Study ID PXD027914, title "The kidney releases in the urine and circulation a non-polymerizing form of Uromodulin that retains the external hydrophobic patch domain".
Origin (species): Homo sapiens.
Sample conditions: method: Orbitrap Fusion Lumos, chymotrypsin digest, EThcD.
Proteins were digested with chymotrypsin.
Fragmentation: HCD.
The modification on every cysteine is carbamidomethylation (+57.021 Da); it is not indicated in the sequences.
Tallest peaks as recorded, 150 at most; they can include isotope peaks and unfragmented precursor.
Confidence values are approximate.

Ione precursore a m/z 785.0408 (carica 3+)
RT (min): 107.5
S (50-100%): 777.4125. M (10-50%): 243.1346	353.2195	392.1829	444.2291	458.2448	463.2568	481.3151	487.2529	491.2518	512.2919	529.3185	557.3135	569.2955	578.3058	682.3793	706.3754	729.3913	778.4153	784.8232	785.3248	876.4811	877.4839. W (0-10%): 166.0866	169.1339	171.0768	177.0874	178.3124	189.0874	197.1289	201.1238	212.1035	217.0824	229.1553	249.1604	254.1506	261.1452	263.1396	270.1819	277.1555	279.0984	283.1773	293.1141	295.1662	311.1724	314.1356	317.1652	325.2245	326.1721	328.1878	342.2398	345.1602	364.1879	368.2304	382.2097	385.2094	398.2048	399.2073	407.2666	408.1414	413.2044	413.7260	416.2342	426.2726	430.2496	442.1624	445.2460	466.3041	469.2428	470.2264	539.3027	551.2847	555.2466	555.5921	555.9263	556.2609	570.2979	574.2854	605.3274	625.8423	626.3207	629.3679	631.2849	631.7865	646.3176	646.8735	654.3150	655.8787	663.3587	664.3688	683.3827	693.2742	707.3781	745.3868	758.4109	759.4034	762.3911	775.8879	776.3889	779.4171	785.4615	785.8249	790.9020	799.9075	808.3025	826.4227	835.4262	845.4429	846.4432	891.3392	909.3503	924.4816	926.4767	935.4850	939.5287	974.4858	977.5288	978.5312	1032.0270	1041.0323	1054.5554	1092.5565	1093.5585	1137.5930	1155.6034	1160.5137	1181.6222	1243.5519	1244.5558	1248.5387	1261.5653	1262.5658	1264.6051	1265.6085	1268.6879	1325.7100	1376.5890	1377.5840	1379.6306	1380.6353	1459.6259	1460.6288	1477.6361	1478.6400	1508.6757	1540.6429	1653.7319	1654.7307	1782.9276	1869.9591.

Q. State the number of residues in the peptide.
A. It has 22 residues.

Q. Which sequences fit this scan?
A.
  TDPVGVLYEDGDDTVATRSTEL | 0.99

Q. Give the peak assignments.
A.
- 261.1452: y2
- 605.3274: y5
- 706.3754: y6
- 777.4125: y7
- 876.4811: y8
- 977.5288: y9
- 1092.5565: y10
- 1264.6051: y12
- 1379.6306: y13
- 1508.6757: y14
- 217.0824: b2
- 314.1356: b3
- 413.2044: b4
- 470.2264: b5
- 569.2955: b6
- 682.3793: b7
- 845.4429: b8
- 974.4858: b9
- 1261.5653: b12
- 1376.5890: b13
- 1477.6361: b14
- 243.1346: y2-H2O
- 759.4034: y7-H2O
- 1653.7319: y15-H2O
- 551.2847: b6-H2O
- 1243.5519: b12-H2O
- 1459.6259: b14-H2O
- 189.0874: a2
- 385.2094: a4
- 254.1506: internal PVG
- 270.1819: internal GVL
- 353.2195: internal PVGV
- 408.1414: internal YED
- 466.3041: internal PVGVL
- 629.3679: internal PVGVLY
- 570.2979: b6 13C
- 683.3827: b7 13C
- 707.3781: y6 13C
- 778.4153: y7 13C
- 779.4171: y7 13C2
- 846.4432: b8 13C
- 877.4839: y8 13C
- 978.5312: y9 13C
- 1093.5585: y10 13C
- 1244.5558: b12-H2O 13C
- 1262.5658: b12 13C
- 1265.6085: y12 13C
- 1377.5840: b13 13C
- 1380.6353: y13 13C
- 1460.6288: b14-H2O 13C
- 1478.6400: b14 13C
- 1654.7307: y15-H2O 13C

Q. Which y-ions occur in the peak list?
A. y2, y5, y6, y7, y8, y9, y10, y12, y13 and y14.

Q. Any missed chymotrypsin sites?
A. 2 skipped, after L7 and Y8.